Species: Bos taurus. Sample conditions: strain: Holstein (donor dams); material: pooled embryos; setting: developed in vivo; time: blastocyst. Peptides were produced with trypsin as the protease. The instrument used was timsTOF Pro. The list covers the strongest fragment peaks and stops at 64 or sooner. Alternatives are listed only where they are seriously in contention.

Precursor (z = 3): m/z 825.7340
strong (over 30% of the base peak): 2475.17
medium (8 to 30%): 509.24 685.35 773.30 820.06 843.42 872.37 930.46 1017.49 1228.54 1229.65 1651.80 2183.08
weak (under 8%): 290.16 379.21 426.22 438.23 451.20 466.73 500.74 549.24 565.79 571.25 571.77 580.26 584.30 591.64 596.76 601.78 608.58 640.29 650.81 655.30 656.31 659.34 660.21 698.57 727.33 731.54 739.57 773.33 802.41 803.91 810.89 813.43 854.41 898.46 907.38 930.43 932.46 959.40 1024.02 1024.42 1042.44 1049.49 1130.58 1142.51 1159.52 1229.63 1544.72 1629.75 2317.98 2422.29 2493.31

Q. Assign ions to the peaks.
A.
  500.74 y11-NH3²⁺
  509.24 y11²⁺
  565.79 y12²⁺
  571.25 b10-H2O²⁺
  580.26 b10²⁺
  660.21 b5
  685.35 y7
  773.30 b6
  802.41 y17²⁺
  820.06 parent-NH3³⁺
  843.42 y9
  872.37 b7
  930.46 y10
  959.40 b8
  1017.49 y11
  1042.44 b9-H2O
  1049.49 b20²⁺
  1130.58 y12
  1159.52 b10
  1228.54 b11-H2O
  1229.65 y13
  2183.08 y22
  2475.17 parent

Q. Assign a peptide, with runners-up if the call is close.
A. YEHDDIVSTVSVLSSGTHAVSGSK
Estimated confidence: high, 99%

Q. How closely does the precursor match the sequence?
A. Using the theoretical m/z of 825.7381, one obtains an error of -5.0 ppm.

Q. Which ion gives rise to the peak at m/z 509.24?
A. m/z 509.24 represents y11²⁺, namely the last 11 residues (SSGTHAVSGSK), charge 2+.

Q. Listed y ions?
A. y7, y9, y10, y11, y12, y13, y17 and y22.